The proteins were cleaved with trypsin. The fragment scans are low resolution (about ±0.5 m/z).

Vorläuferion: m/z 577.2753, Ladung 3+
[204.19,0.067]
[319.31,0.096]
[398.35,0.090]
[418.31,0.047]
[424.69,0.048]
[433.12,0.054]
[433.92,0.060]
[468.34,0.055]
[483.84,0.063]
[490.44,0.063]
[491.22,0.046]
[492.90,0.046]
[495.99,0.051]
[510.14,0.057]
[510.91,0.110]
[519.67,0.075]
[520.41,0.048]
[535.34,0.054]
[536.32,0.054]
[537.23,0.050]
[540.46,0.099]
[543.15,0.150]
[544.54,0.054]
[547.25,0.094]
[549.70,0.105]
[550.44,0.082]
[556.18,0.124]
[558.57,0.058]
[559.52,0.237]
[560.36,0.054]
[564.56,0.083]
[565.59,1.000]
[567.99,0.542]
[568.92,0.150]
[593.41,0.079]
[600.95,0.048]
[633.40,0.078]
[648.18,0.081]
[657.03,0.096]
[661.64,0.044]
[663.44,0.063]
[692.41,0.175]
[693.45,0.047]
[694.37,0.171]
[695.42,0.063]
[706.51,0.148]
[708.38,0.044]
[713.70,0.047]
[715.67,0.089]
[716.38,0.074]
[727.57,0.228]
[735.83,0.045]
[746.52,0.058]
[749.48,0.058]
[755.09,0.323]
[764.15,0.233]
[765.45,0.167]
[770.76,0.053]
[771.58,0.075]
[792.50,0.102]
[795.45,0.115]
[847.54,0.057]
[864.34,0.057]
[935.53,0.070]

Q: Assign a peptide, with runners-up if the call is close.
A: KLYMGVGDATM[Oxidation]EVDGK
Conf.: 99%

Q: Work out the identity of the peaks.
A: y_2 +GK (204.19) | y_3 +D (319.31) | y_4 +V (418.31) | y_5 +E (547.25) | y_6 +M[Oxidation] (694.37) | y_7 +T (795.45) | y_7^2 (398.35) | y_8^2 +A (433.92) | y_10^2 +GD (519.67) | y_13^2 +MGV (663.44) | b_5 (593.41) | b_6 +V (692.41) | b_7 +G (749.48) | b_9 +DA (935.53) | b_9^2 (468.34) | b_12^2 +TM[Oxidation]E (657.03) | b_13^2 +V (706.51) | b_14^2 +D (764.15) | b_14-H2O^2 (755.09) | b_15^2 or y_15-H2O^2 (792.50) | b_6 iso1 (693.45) | y_6 iso1 (695.42)